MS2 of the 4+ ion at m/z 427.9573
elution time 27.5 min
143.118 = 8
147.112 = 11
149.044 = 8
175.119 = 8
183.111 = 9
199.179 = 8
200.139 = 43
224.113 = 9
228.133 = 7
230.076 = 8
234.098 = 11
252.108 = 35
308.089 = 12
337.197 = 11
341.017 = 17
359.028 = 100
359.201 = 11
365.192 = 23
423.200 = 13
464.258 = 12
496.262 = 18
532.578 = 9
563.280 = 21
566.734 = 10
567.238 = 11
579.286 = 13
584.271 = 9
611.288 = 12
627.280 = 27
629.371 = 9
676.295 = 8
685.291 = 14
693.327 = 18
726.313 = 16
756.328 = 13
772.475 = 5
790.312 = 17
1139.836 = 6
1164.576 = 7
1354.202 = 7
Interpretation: IGGHLVDNIDDHM[+15.9949]TR, very high, 99%
Modified residues: oxidation on M13; Molecular formula: C70H113N23O25S; Theoretical neutral mass: 1707.7999 Da; Backbone bonds with an ion: 7 of 14; Protein match: 3-oxoacyl-(Acyl-carrier-protein) synthase 1 KasA (kasA, I7FPP0); Location: 60-74; Organism: Mycolicibacterium smegmatis
Peak assignments:
143.118 = 8 "a2"
147.112 = 11 "none"
149.044 = 8 "none"
175.119 = 8 "y1"
183.111 = 9 "none"
199.179 = 8 "none"
200.139 = 43 "a3"
224.113 = 9 "none"
228.133 = 7 "b3"
230.076 = 8 "none"
234.098 = 11 "none"
252.108 = 35 "GGH internal"
308.089 = 12 "none"
337.197 = 11 "a4"
341.017 = 17 "none"
359.028 = 100 "none"
359.201 = 11 "y3-CH4SO"
365.192 = 23 "b4"
423.200 = 13 "y3"
464.258 = 12 "none"
496.262 = 18 "y4-CH4SO"
532.578 = 9 "y14³⁺"
563.280 = 21 "none"
566.734 = 10 "y9²⁺"
567.238 = 11 "y9²⁺ iso1"
579.286 = 13 "none"
584.271 = 9 "none"
611.288 = 12 "y5-CH4SO"
627.280 = 27 "none"
629.371 = 9 "none"
676.295 = 8 "none"
685.291 = 14 "none"
693.327 = 18 "none"
726.313 = 16 "y6-CH4SO"
756.328 = 13 "none"
772.475 = 5 "none"
790.312 = 17 "y6"
1139.836 = 6 "none"
1164.576 = 7 "none"
1354.202 = 7 "none"

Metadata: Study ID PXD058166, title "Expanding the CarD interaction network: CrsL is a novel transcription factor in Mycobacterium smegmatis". Organism: Mycolicibacterium smegmatis. Sample details: material: cells; genotype: CarD-FLAG; treatment: anhydrotetracycline induction; dose: 1 ng/mL anhydrotetracycline; time: stationary phase (24 h); medium: Middlebrook 7H9 with 0.2% glycerol and 0.05% Tween 80; extract: anti-FLAG immunoprecipitation eluate. The proteins were cleaved with trypsin. Setup: Orbitrap Fusion Lumos, HCD.